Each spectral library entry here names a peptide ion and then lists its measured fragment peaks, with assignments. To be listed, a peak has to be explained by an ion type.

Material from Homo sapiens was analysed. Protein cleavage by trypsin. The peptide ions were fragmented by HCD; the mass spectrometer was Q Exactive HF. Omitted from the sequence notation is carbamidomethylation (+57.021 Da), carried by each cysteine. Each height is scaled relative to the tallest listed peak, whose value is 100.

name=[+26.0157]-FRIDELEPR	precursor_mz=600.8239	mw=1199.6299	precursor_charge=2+
120.080 : 45 "immonium F",
146.096 : 12 "a1",
158.092 : 11 "y1-NH3",
175.118 : 50 "y1",
201.123 : 16 "ID-CO internal",
215.139 : 6 "EL-CO internal",
229.118 : 6 "ID internal",
243.133 : 6 "EL internal",
245.076 : 8 "DE internal",
254.161 : 5 "y2-H2O",
255.144 : 33 "y2-NH3",
272.171 : 100 "y2",
313.165 : 21 "b2-NH3",
358.160 : 16 "IDE internal",
426.248 : 6 "b3-NH3",
514.277 : 5 "y8^2",
541.275 : 11 "b4-NH3",
558.301 : 22 "b4",
643.338 : 16 "y5",
659.349 : 6 "a5",
670.318 : 6 "b5-NH3",
687.343 : 22 "b5",
758.365 : 19 "y6",
772.434 : 7 "a6",
800.431 : 8 "b6",
871.450 : 25 "y7",
901.475 : 29 "a7",
929.470 : 31 "b7"
Certainty: 90%

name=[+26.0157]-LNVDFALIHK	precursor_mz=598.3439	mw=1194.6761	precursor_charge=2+
120.080 : 38 "immonium F",
129.102 : 22 "y1-H2O",
130.086 : 9 "y1-NH3",
140.107 : 7 "b1",
147.113 : 14 "y1",
214.118 : 9 "NV internal",
219.113 : 6 "FA internal",
226.155 : 63 "a2",
251.150 : 12 "IH internal",
254.149 : 100 "b2",
263.102 : 9 "DF internal",
266.161 : 34 "y2-H2O",
284.171 : 74 "y2",
332.196 : 11 "FAL internal",
334.139 : 26 "DFA internal",
353.218 : 11 "b3",
397.255 : 14 "y3",
433.208 : 11 "VDFA internal",
447.223 : 19 "DFAL internal",
451.217 : 19 "b4-NH3",
468.245 : 19 "b4",
510.338 : 5 "y4",
581.377 : 6 "y5",
587.316 : 5 "a5",
615.312 : 9 "b5",
686.350 : 8 "b6",
728.441 : 21 "y6",
843.470 : 14 "y7",
942.538 : 9 "y8"
Certainty: 90%